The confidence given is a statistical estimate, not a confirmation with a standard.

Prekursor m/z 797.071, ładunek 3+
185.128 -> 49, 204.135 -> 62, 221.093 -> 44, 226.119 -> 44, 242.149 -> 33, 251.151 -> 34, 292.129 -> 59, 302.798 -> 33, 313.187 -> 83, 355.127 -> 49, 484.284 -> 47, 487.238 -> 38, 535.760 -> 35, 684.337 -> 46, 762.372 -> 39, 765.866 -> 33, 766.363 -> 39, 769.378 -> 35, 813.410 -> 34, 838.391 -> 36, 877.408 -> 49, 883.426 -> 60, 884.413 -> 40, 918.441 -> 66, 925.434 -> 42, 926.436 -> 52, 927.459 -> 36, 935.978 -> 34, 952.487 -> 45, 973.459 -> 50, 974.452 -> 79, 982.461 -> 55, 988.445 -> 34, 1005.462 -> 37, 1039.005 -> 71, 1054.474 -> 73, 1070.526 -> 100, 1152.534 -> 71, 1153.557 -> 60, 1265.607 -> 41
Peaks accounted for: 484.284 [y4], 762.372 [y6 +YD], 877.408 [y7 +D], 1005.462 [y8 +Q], 1152.534 [y9 +F], 1265.607 [y10 +L], 765.866 [y12²⁺ +HQ], 918.441 [y15²⁺ +AAY], 982.461 [y16²⁺ +Q], 1039.005 [y17²⁺ +L], 185.128 [b2 +LA], 313.187 [b3 +Q], 988.445 [y8-NH3], 838.391 [y13-H2O²⁺], 973.459 [y16-H2O²⁺], 766.363 [y12²⁺ M+1]
Assignment: LAQLQAAYHQLFQDYDSHIK
Certainty: firm
Modifications: none
Molecular formula: C109H161N29O32
Calculated monoisotopic mass: 2388.1862 Da
Share of listed intensity explained: 41%
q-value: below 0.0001
From protein: NF-kappa-B essential modulator (Ikbkg, O88522)
Taxon: Mus musculus
Residues whose order the peaks leave open: L1-A2, A6-Y8, H9-Q10, Y15-D16, S17-K20

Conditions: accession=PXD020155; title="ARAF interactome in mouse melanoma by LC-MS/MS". Source species: Mus musculus. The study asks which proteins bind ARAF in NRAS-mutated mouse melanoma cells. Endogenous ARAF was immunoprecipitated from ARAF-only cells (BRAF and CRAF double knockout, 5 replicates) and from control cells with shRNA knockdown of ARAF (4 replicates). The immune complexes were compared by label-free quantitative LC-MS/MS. Protease: trypsin. Mass spectrometer: Q Exactive HF-X. Fragmentation method: HCD.